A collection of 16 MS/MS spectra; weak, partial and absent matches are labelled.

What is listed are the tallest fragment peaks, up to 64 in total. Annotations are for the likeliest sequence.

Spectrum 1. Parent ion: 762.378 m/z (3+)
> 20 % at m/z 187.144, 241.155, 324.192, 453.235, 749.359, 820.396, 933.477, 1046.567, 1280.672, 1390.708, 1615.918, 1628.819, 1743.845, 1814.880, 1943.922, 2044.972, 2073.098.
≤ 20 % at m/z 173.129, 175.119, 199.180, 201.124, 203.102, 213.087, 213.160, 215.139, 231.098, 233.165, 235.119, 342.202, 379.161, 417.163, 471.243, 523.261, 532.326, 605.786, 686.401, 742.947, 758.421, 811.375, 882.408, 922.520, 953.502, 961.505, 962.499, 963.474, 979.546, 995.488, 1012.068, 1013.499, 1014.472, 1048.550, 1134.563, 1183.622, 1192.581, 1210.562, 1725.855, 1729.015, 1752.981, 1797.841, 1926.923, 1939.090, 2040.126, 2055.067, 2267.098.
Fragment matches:
* 175.119 = y1
* 523.261 = y4
* 749.359 = y6
* 820.396 = y7
* 933.477 = y8
* 1046.567 = y9
* 1183.622 = y10
* 1280.672 = y11
* 1628.819 = y14
* 1743.845 = y15
* 1814.880 = y16
* 1943.922 = y17
* 2044.972 = y18
* 241.155 = b2
* 342.202 = b3
* 471.243 = b4
* 1797.841 = y16-NH3
* 1014.472 = y18-NH3^2
* 324.192 = b3-H2O
* 453.235 = b4-H2O
* 213.160 = a2
* 173.129 = internal VT-CO
* 201.124 = internal VT
* 203.102 = internal TE-CO
* 213.087 = internal TE-H2O
* 231.098 = internal TE
* 235.119 = internal PH
* 417.163 = internal TEAD
* 532.326 = internal PHLIA
Putative peptide: [Formyl]-LVTEADGYQPHLIAPEQGYR
Confidence: good, 85%
Next best: another sequence or form (speculative, 15%)
Elemental formula: C102H153N27O33
Backbone bonds with an ion: 13 of 19
Order not shown by the fragments: L1-V2, G7-Q9, P15-E16, Q17-Y19

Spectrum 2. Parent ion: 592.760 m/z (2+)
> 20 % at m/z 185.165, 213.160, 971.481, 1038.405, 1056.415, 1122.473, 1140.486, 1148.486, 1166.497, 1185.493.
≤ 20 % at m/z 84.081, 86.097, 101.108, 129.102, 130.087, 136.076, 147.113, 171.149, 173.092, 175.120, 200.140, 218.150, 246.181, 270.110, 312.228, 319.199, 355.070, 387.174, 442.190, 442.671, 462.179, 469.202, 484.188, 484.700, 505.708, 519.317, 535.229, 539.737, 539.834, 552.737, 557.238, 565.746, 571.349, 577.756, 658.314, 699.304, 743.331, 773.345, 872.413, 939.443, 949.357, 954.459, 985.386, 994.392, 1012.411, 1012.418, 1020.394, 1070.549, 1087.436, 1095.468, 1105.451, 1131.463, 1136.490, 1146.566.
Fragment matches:
* 147.113 = y1
* 218.150 = y2
* 319.199 = y3
* 519.317 = y5
* 743.331 = y7
* 1012.418 = y10
* 557.238 = y11^2
* 173.092 = b2
* 442.190 = b5
* 1038.405 = b11
* 129.102 = y1-H2O
* 130.087 = y1-NH3
* 200.140 = y2-H2O
* 469.202 = y9-H2O^2
* 1095.468 = y11-H2O
* 949.357 = b10-H2O
* 1020.394 = b11-H2O
* 84.081 = imm K-NH3
* 86.097 = imm L/I
* 101.108 = imm K
Putative peptide: ATGPDGESLTAK plus a calcium ion in place of two protons (+37.947 Da), site not determined
Confidence: tentative, 40%
Next best: another sequence or form (tentative, 60%)

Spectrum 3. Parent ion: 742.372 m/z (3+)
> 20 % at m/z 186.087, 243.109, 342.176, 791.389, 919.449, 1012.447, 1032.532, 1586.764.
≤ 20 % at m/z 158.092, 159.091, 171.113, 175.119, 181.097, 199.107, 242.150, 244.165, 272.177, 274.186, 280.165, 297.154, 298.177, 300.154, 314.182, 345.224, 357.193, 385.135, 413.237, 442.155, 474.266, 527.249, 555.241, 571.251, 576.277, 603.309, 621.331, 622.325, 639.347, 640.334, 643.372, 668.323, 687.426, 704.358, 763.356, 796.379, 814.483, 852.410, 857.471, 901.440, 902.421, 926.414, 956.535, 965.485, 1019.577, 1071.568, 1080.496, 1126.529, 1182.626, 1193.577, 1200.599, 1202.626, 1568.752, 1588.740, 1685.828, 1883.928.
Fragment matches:
* 175.119 = y1
* 274.186 = y2
* 345.224 = y3
* 474.266 = y4
* 603.309 = y5
* 704.358 = y6
* 791.389 = y7
* 919.449 = y8
* 1032.532 = y9
* 1202.626 = y11
* 1586.764 = y15
* 1685.828 = y16
* 1883.928 = y18
* 186.087 = b2
* 243.109 = b3
* 342.176 = b4
* 639.347 = b7
* 1080.496 = b12
* 1193.577 = b13
* 901.440 = y8-H2O
* 902.421 = y8-NH3
* 1568.752 = y15-H2O
* 621.331 = b7-H2O
* 622.325 = b7-NH3
* 158.092 = a2
* 314.182 = a4
* 171.113 = internal GL
* 181.097 = internal PT-H2O
* 199.107 = internal PT
* 242.150 = internal LQ
* 280.165 = internal VPT-H2O
* 298.177 = internal VPT
* 300.154 = internal EAV
* 385.135 = internal PGS[Formyl]D
* 442.155 = internal PGS[Formyl]DG
* 555.241 = internal PGS[Formyl]DGL
Putative peptide: NAGVPTVPGS[Formyl]DGLLQSTEEAVR
Confidence: good, 85%
Next best: another sequence or form (speculative, 15%)
Elemental formula: C93H153N27O36
Backbone bonds with an ion: 16 of 21
Order not shown by the fragments: N1-A2, P5-T6, P8-D11

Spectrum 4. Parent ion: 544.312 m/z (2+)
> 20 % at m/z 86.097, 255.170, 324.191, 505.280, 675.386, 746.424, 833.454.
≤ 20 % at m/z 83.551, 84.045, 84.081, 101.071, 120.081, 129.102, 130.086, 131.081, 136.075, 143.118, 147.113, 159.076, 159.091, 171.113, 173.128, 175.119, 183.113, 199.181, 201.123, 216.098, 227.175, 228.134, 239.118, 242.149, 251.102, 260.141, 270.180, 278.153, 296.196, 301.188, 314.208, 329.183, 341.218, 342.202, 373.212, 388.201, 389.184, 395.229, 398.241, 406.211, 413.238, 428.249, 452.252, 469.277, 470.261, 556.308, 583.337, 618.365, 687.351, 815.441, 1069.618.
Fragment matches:
* 147.113 = y1
* 278.153 = y2
* 406.211 = y3
* 505.280 = y4
* 618.365 = y5
* 675.386 = y6
* 746.424 = y7
* 833.454 = y8
* 255.170 = b2
* 342.202 = b3
* 413.238 = b4
* 470.261 = b5
* 129.102 = y1-H2O
* 130.086 = y1-NH3
* 260.141 = y2-H2O
* 388.201 = y3-H2O
* 389.184 = y3-NH3
* 815.441 = y8-H2O
* 324.191 = b3-H2O
* 395.229 = b4-H2O
* 452.252 = b5-H2O
* 227.175 = a2
* 314.208 = a3
* 131.081 = internal SA-CO
* 143.118 = internal GI-CO
* 159.076 = internal SA
* 171.113 = internal GI
* 173.128 = internal IS-CO
* 183.113 = internal IS-H2O
* 201.123 = internal IS
* 216.098 = internal SAG
* 228.134 = internal VQ
* 242.149 = internal AGI
* 270.180 = internal GIV
* 329.183 = internal ISAG
* 341.218 = internal IVQ
* 398.241 = internal GIVQ
* 84.045 = imm Q-NH3
* 84.081 = imm K-NH3
* 86.097 = imm L/I
* 101.071 = imm Q
Putative peptide: [Formyl]-LISAGIVQMK
Confidence: good, 90%
Elemental formula: C48H86N12O14S
Backbone bonds with an ion: 8 of 9
Order not shown by the fragments: L1-I2

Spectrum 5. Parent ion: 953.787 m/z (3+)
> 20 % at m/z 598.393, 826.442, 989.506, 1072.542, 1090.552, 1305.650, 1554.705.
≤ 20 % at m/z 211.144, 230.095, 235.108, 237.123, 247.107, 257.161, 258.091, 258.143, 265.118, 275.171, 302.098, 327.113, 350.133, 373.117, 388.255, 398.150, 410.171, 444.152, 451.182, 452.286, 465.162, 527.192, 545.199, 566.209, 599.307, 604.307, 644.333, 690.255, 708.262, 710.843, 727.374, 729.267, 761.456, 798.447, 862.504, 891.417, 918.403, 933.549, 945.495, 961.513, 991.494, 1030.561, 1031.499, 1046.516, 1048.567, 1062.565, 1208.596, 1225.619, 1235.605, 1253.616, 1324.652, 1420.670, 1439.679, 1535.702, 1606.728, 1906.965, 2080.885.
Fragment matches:
* 275.171 = y2
* 388.255 = y3
* 598.393 = y5
* 761.456 = y6
* 862.504 = y7
* 1048.567 = y9
* 1208.596 = y10
* 1305.650 = y11
* 1420.670 = y12
* 710.843 = y12^2
* 1535.702 = y13
* 1606.728 = y14
* 727.374 = b6
* 826.442 = b7
* 989.506 = b8
* 1090.552 = b9
* 1253.616 = b10
* 1324.652 = b11
* 1439.679 = b12
* 1554.705 = b13
* 257.161 = y2-H2O
* 258.143 = y2-NH3
* 1030.561 = y9-H2O
* 1072.542 = b9-H2O
* 1235.605 = b10-H2O
* 2080.885 = b18-H2O
* 798.447 = a7
* 961.513 = a8
* 1225.619 = a10
* 211.144 = internal PL
* 230.095 = internal PC[Carbamidomethyl]-CO
* 235.108 = internal YA
* 237.123 = internal YT-CO
* 247.107 = internal YT-H2O
* 258.091 = internal PC[Carbamidomethyl]
* 265.118 = internal YT
* 302.098 = internal ADD
* 350.133 = internal YAD
* 373.117 = internal DPC[Carbamidomethyl]
* 444.152 = internal PC[Carbamidomethyl]S[Formyl]A
* 451.182 = internal TYAD
* 452.286 = internal PLIQ
* 465.162 = internal YADD
* 545.199 = internal PC[Carbamidomethyl]S[Formyl]AT
* 708.262 = internal PC[Carbamidomethyl]S[Formyl]ATY
Putative peptide: VVDREQVYTYADDPC[Carbamidomethyl]S[Formyl]ATYPLIQK
Confidence: good, 90%
Elemental formula: C126H191N31O43S
Backbone bonds with an ion: 15 of 23
Order not shown by the fragments: V1-Q6, S16-A17, P20-L21, Q23-K24

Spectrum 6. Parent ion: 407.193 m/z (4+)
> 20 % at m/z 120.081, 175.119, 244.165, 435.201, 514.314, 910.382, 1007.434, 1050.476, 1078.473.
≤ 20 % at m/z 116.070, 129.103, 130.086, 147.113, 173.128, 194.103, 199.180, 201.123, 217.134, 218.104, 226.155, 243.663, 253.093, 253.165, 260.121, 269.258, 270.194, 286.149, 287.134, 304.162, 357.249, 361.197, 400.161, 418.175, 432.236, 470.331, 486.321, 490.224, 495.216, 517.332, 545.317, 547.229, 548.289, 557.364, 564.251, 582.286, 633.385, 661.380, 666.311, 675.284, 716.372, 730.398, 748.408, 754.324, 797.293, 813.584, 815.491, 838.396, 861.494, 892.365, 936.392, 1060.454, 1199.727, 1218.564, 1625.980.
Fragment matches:
* 175.119 = y1
* 304.162 = y2
* 435.201 = y3
* 218.104 = y3^2
* 548.289 = y4
* 716.372 = y6
* 201.123 = b2
* 910.382 = b8
* 1007.434 = b9
* 1078.473 = b10
* 286.149 = y2-H2O
* 287.134 = y2-NH3
* 418.175 = y3-NH3
* 892.365 = b8-H2O
* 1060.454 = b10-H2O
* 173.128 = a2
* 1050.476 = a10
Putative peptide: LSSLLNEDPAIMER + a calcium ion in place of two protons (+37.947 Da) (site open)
Confidence: good, 90%

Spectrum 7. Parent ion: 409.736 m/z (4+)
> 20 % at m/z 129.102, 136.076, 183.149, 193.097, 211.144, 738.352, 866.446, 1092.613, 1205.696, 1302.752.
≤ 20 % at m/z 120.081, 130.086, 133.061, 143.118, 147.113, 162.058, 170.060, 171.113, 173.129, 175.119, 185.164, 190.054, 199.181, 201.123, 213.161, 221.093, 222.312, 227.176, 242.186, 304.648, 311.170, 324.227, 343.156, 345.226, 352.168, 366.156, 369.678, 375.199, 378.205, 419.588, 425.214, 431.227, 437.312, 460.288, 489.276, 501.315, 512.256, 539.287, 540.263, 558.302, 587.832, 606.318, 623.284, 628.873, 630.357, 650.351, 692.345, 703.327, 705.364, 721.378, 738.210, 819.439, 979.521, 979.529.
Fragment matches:
* 147.113 = y1
* 375.199 = y5
* 512.256 = y6
* 738.352 = y8
* 369.678 = y8^2
* 866.446 = y9
* 979.529 = y10
* 1092.613 = y11
* 1205.696 = y12
* 1302.752 = y13
* 489.276 = y14^3
* 171.113 = b2
* 431.227 = b4
* 129.102 = y1-H2O
* 130.086 = y1-NH3
* 623.284 = y7-H2O
* 425.214 = y9-NH3^2
* 143.118 = a2
* 183.149 = internal PI-CO
* 193.097 = internal GY-CO
* 199.181 = internal II-CO
* 211.144 = internal PI
* 221.093 = internal GY
* 227.176 = internal II
* 242.186 = internal IK
* 324.227 = internal PII
* 437.312 = internal PIII
* 136.076 = imm Y
Putative peptide: IGYPIIIKPT[Formyl]HGGGGK
Confidence: good, 90%
Elemental formula: C76H122N20O20
Backbone bonds with an ion: 10 of 15
Order not shown by the fragments: I1-G2, P9-T10

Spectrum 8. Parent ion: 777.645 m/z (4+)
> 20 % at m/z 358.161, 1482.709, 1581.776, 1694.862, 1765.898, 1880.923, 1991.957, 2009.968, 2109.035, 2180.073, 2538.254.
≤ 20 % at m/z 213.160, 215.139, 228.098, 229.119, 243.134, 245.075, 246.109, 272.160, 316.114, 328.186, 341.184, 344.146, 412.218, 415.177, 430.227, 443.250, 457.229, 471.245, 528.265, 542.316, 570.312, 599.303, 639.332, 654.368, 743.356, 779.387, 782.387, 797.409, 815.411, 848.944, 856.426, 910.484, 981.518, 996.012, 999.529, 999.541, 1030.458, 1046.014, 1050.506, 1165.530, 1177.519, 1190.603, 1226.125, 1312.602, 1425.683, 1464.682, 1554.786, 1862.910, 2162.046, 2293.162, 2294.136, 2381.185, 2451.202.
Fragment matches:
* 654.368 = y5
* 856.426 = y7
* 1050.506 = y8
* 1165.530 = y9
* 1312.602 = y10
* 1425.683 = y11
* 1482.709 = y12
* 1581.776 = y13
* 1694.862 = y14
* 1765.898 = y15
* 1880.923 = y16
* 2009.968 = y17
* 2109.035 = y18
* 2180.073 = y19
* 2293.162 = y20
* 1190.603 = y21^2
* 1226.125 = y22^2
* 2538.254 = y23
* 243.134 = b2
* 358.161 = b3
* 471.245 = b4
* 570.312 = b5
* 815.411 = b8
* 999.541 = b10
* 782.387 = y13-H2O^2
* 1862.910 = y16-H2O
* 1991.957 = y17-H2O
* 1046.014 = y18-H2O^2
* 2162.046 = y19-H2O
* 639.332 = b6-H2O
* 797.409 = b8-H2O
* 910.484 = b9-H2O
* 981.518 = b10-H2O
* 215.139 = a2
* 443.250 = a4
* 542.316 = a5
* 213.160 = internal LV
* 228.098 = internal SAS-H2O
* 229.119 = internal DL
* 245.075 = internal ED
* 246.109 = internal SAS
* 272.160 = internal ASL
* 316.114 = internal EDA
* 328.186 = internal DLV
* 344.146 = internal VED
* 457.229 = internal EDLV
Putative peptide: IEDLVSASLAVEDALVGLFDH[Carbamidomethyl]SDHTLQR
Confidence: fair, 70%
Next best: another sequence or form (speculative, 30%)

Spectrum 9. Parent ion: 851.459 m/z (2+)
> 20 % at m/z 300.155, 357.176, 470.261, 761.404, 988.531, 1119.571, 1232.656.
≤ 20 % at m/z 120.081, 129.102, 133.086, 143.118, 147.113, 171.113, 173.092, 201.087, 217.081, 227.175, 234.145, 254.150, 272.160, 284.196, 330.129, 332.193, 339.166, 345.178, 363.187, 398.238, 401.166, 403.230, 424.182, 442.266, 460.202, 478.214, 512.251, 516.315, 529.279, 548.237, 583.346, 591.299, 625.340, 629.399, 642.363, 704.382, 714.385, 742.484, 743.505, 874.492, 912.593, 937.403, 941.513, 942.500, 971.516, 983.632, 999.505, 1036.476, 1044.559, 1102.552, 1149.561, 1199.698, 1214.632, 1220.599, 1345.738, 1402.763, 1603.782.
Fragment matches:
* 147.113 = y1
* 234.145 = y2
* 363.187 = y3
* 478.214 = y4
* 591.299 = y5
* 704.382 = y6
* 761.404 = y7
* 874.492 = y8
* 988.531 = y9
* 1119.571 = y10
* 1232.656 = y11
* 1345.738 = y12
* 1402.763 = y13
* 300.155 = b3
* 357.176 = b4
* 470.261 = b5
* 583.346 = b6
* 714.385 = b7
* 941.513 = b9
* 129.102 = y1-H2O
* 345.178 = y3-H2O
* 460.202 = y4-H2O
* 1102.552 = y10-NH3
* 339.166 = b4-H2O
* 272.160 = a3
* 442.266 = a5
* 143.118 = internal IG-CO
* 171.113 = internal IG
* 217.081 = internal ES
* 227.175 = internal IL
* 284.196 = internal IGI
* 398.238 = internal NLGL
Putative peptide: [Formyl]-SAIGILMNLGLIDESK
Confidence: good, 85%
Next best: another sequence or form (speculative, 15%)
Elemental formula: C74H128N18O25S
Backbone bonds with an ion: 13 of 15
Order not shown by the fragments: S1-I3

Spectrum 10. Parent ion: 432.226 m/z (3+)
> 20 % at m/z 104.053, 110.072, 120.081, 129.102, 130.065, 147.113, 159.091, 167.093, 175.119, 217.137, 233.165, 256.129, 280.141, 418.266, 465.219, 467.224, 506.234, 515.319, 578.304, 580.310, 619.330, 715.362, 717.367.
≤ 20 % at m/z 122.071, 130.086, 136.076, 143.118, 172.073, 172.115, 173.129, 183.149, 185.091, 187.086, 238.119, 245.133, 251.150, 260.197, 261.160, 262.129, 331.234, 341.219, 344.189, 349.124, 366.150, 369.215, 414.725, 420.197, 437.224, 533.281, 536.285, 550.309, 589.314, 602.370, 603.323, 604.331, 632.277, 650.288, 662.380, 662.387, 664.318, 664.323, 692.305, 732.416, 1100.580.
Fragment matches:
* 175.119 = y1
* 467.224 = y3
* 580.310 = y4
* 717.367 = y5
* 1100.580 = y9
* 366.150 = b3
* 465.219 = b4
* 578.304 = b5
* 715.362 = b6
* 414.725 = b7^2
* 349.124 = b3-NH3
* 167.093 = a1
* 437.224 = a4
* 550.309 = a5
* 110.072 = imm H
* 136.076 = imm Y
Putative peptide: H[Carbamidomethyl]GNVLHLYER
Confidence: tentative, 55%
Next best: [Carbamidomethyl]-HGNVLHLYER (speculative, 15%); another sequence or form (speculative, 30%)
These differ only in where the modification sits.

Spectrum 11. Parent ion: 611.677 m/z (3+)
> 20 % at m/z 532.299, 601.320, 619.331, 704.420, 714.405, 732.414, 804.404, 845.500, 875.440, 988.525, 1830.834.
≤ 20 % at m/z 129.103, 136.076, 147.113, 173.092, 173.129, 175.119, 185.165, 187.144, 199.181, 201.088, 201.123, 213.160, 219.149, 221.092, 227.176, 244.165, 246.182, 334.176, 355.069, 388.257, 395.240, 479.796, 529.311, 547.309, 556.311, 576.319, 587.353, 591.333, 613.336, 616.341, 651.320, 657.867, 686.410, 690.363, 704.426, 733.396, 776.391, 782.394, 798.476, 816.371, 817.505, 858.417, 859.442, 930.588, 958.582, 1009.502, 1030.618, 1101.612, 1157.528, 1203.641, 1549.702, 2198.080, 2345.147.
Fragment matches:
* 147.113 = y1
* 246.182 = y2
* 388.257 = y4
* 576.319 = y6
* 690.363 = y7
* 804.404 = y8
* 875.440 = y9
* 988.525 = y10
* 1101.612 = y11
* 395.240 = b3
* 532.299 = b4
* 619.331 = b5
* 732.414 = b6
* 845.500 = b7
* 958.582 = b8
* 479.796 = b8^2
* 657.867 = b12^2
* 129.103 = y1-H2O
* 858.417 = y9-NH3
* 601.320 = b5-H2O
* 714.405 = b6-H2O
* 591.333 = a5
* 704.420 = a6
* 817.505 = a7
* 930.588 = a8
* 173.129 = internal SI-CO
* 199.181 = internal IL-CO
* 201.123 = internal SI
* 227.176 = internal IL
Putative peptide: [Formyl]-RPIHSILIANNGMAAVK
Confidence: good, 90%
Elemental formula: C80H137N25O22S
Backbone bonds with an ion: 13 of 16
Order not shown by the fragments: R1-I3

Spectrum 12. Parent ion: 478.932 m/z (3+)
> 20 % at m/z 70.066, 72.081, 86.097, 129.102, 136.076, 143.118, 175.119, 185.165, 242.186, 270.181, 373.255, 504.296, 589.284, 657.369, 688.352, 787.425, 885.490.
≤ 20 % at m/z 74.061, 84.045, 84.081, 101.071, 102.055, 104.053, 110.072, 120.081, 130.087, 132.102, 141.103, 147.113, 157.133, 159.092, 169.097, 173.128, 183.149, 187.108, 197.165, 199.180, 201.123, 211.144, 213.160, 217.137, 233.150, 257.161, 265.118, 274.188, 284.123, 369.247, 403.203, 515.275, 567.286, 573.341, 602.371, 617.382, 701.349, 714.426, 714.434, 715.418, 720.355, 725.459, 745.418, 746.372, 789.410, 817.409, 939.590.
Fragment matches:
* 175.119 = y1
* 274.188 = y2
* 373.255 = y3
* 504.296 = y4
* 617.382 = y5
* 714.434 = y6
* 720.355 = b6
* 817.409 = b7
* 257.161 = y2-NH3
* 265.118 = a2
* 789.410 = a7
* 70.066 = imm P
* 72.081 = imm V
* 84.045 = imm E-H2O
* 84.081 = imm K-NH3
* 86.097 = imm L/I
* 102.055 = imm E
* 104.053 = imm M
* 136.076 = imm Y
Putative peptide: YEKVEAPIMVVR isolated at M+1
Confidence: firm, 99%
Elemental formula: C65H108N16O18S
Backbone bonds with an ion: 6 of 11
Order not shown by the fragments: Y1-A6

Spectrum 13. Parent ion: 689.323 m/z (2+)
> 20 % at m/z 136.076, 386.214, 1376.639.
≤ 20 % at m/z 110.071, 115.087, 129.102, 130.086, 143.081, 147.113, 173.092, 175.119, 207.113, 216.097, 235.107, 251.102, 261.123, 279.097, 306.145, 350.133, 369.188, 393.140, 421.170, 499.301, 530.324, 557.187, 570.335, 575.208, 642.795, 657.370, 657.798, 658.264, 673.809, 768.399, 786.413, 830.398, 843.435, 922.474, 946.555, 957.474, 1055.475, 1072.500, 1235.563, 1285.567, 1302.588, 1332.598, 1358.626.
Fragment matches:
* 175.119 = y1
* 386.214 = y3
* 499.301 = y4
* 570.335 = y5
* 657.370 = y6
* 786.413 = y7
* 843.435 = y8
* 957.474 = y9
* 1072.500 = y10
* 1235.563 = y11
* 143.081 = b2
* 306.145 = b3
* 421.170 = b4
* 369.188 = y3-NH3
* 768.399 = y7-H2O
* 1055.475 = y10-NH3
* 575.208 = b6-NH3
* 115.087 = a2
* 207.113 = internal AY-CO
* 235.107 = internal AY
* 251.102 = internal YD-CO
* 279.097 = internal YD
* 350.133 = internal AYD
* 393.140 = internal YDN
* 136.076 = imm Y
Putative peptide: AAYDNGT[Formyl]SAIPNR
Confidence: good, 85%
Next best: another sequence or form (speculative, 15%)
Elemental formula: C57H88N18O22
Backbone bonds with an ion: 10 of 12
Order not shown by the fragments: P11-N12

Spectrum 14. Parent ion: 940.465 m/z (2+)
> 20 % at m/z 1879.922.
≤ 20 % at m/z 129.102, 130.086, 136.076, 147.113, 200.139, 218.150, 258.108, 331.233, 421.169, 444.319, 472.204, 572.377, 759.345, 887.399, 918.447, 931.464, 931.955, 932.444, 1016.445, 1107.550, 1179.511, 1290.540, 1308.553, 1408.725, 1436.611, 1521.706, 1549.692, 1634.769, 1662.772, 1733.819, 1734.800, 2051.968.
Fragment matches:
* 147.113 = y1
* 218.150 = y2
* 331.233 = y3
* 444.319 = y4
* 572.377 = y5
* 1408.725 = y11
* 472.204 = b4
* 759.345 = b6
* 887.399 = b7
* 1016.445 = b8
* 1179.511 = b9
* 1308.553 = b10
* 1436.611 = b11
* 1549.692 = b12
* 1662.772 = b13
* 1733.819 = b14
* 129.102 = y1-H2O
* 130.086 = y1-NH3
* 200.139 = y2-H2O
* 1290.540 = b10-H2O
* 1521.706 = a12
* 931.464 = precursor-H2O^2
* 931.955 = precursor-NH3^2
* 1879.922 = precursor
* 258.108 = internal QE
* 421.169 = internal QEY
* 136.076 = imm Y
Putative peptide: [Formyl]-TLNDMRQEYEQLIAK
Confidence: fair, 80%
Next best: T[Formyl]LNDMRQEYEQLIAK (speculative, 10%); another sequence or form (speculative, 10%)
These differ only in where the modification sits.
Organism: Homo sapiens

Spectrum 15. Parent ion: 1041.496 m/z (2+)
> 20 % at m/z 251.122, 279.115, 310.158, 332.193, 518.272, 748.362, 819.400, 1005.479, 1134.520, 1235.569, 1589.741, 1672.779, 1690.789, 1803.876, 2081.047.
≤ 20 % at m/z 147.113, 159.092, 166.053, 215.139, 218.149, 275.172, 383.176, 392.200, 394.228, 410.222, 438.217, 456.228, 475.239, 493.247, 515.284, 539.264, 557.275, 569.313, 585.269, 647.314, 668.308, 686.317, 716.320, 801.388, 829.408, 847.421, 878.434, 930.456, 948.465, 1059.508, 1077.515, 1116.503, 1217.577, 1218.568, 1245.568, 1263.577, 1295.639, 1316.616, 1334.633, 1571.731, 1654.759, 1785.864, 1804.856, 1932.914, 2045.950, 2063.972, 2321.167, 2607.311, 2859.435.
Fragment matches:
* 147.113 = y1
* 218.149 = y2
* 275.172 = y3
* 332.193 = y4
* 518.272 = y5
* 647.314 = y6
* 748.362 = y7
* 819.400 = y8
* 1005.479 = y9
* 1134.520 = y10
* 1235.569 = y11
* 1589.741 = y12
* 1690.789 = y13
* 1803.876 = y14
* 279.115 = b2
* 392.200 = b3
* 493.247 = b4
* 847.421 = b5
* 948.465 = b6
* 1077.515 = b7
* 1334.633 = b9
* 801.388 = y8-H2O
* 1116.503 = y10-H2O
* 1571.731 = y12-H2O
* 1672.779 = y13-H2O
* 1785.864 = y14-H2O
* 475.239 = b4-H2O
* 829.408 = b5-H2O
* 930.456 = b6-H2O
* 1059.508 = b7-H2O
* 1316.616 = b9-H2O
* 251.122 = a2
* 215.139 = internal IT
* 438.217 = internal TK[Biotin]-H2O
* 456.228 = internal TK[Biotin]
* 539.264 = internal TK[Biotin]T-H2O
* 557.275 = internal TK[Biotin]T
* 569.313 = internal ITK[Biotin]
* 585.269 = internal K[Biotin]TE
* 686.317 = internal TK[Biotin]TE
* 159.092 = imm W
Putative peptide: MFITK[Biotin]TEWATEWGGAK
Confidence: good, 90%
Elemental formula: C96H140N22O26S2
Backbone bonds with an ion: 14 of 15
Order not shown by the fragments: M1-F2

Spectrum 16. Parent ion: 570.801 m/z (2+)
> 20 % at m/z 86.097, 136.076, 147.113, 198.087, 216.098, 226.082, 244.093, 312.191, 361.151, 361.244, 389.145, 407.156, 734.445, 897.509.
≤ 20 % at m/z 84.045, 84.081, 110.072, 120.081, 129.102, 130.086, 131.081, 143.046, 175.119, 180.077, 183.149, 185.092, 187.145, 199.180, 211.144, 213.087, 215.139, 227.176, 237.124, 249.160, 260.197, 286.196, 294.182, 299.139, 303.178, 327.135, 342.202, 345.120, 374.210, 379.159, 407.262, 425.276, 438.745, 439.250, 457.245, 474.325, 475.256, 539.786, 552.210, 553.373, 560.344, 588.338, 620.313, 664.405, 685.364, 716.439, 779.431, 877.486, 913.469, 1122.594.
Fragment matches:
* 147.113 = y1
* 260.197 = y2
* 361.244 = y3
* 474.325 = y4
* 286.196 = y5^2
* 734.445 = y6
* 897.509 = y7
* 143.046 = b2
* 244.093 = b3
* 407.156 = b4
* 129.102 = y1-H2O
* 130.086 = y1-NH3
* 553.373 = y5-H2O
* 716.439 = y6-H2O
* 226.082 = b3-H2O
* 389.145 = b4-H2O
* 552.210 = b5-H2O
* 216.098 = a3
* 379.159 = a4
* 183.149 = internal PI-CO
* 187.145 = internal IT-CO
* 211.144 = internal PI
* 215.139 = internal IT
* 294.182 = internal PIT-H2O
* 299.139 = internal YY-CO
* 312.191 = internal PIT
* 327.135 = internal YY
* 374.210 = internal YPI
* 425.276 = internal PITI
* 475.256 = internal YPIT
* 84.081 = imm K-NH3
* 86.097 = imm L/I
* 136.076 = imm Y
Putative peptide: [Formyl]-GGTYYPITIK
Confidence: good, 85%
Next best: another sequence or form (speculative, 15%)
Elemental formula: C54H81N11O16
Backbone bonds with an ion: 8 of 9
Order not shown by the fragments: G1-G2

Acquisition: The sample originates from Arabidopsis thaliana. Digest: trypsin. Data were collected on Q Exactive HF. Processing: isotope clusters collapsed and converted to charge 1; other peaks left as measured.